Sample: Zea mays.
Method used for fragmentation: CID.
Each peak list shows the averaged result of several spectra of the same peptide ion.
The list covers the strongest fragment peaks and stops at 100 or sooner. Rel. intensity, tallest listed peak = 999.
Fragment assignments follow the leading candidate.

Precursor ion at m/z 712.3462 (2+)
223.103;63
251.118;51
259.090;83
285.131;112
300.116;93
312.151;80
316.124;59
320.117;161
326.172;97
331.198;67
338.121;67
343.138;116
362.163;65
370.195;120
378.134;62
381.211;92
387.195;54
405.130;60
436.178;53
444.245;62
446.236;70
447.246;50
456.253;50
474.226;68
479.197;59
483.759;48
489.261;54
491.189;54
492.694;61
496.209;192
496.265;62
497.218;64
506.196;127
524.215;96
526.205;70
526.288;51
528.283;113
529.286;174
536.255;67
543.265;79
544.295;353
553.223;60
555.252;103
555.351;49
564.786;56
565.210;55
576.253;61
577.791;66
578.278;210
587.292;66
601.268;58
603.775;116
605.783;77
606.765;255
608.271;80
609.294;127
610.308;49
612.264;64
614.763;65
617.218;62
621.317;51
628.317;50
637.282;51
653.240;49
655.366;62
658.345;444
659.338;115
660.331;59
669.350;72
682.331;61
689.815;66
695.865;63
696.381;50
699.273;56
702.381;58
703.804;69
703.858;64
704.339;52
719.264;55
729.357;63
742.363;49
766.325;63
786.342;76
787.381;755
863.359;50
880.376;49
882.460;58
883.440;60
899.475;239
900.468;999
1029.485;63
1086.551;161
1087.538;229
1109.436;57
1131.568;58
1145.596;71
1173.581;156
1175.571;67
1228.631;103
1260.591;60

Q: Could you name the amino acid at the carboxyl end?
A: K (lysine).

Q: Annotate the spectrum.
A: {"447.25": "y4", "544.30": "y5", "658.35": "y6", "787.38": "y7", "900.47": "y8", "1086.55": "y9", "1173.58": "y10", "587.29": "y10++", "1260.59": "y11", "338.12": "b3", "524.22": "b4", "637.28": "b5", "766.33": "b6", "880.38": "b7", "526.29": "y5-H2O", "882.46": "y8-H2O", "883.44": "y8-NH3", "578.28": "y10-H2O++", "320.12": "b3-H2O", "506.20": "b4-H2O", "863.36": "b7-NH3", "223.10": "a2", "496.21": "a4", "609.29": "a5", "703.80": "precursor-NH3++", "387.20": "internal-SWL", "474.23": "internal-SSWL", "497.22": "a4 isotope", "610.31": "a5 isotope", "659.34": "y6 isotope", "660.33": "y6 2nd isotope"}

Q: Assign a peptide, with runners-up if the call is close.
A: YSSWLENPSNVK (prob. 99%)

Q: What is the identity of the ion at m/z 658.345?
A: The signal at m/z 658.345 is annotated y6: the last 6 residues (NPSNVK), charge 1+.

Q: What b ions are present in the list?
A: b3, b4, b5, b6 and b7.

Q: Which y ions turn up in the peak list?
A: y4, y5, y6, y7, y8, y9, y10 and y11.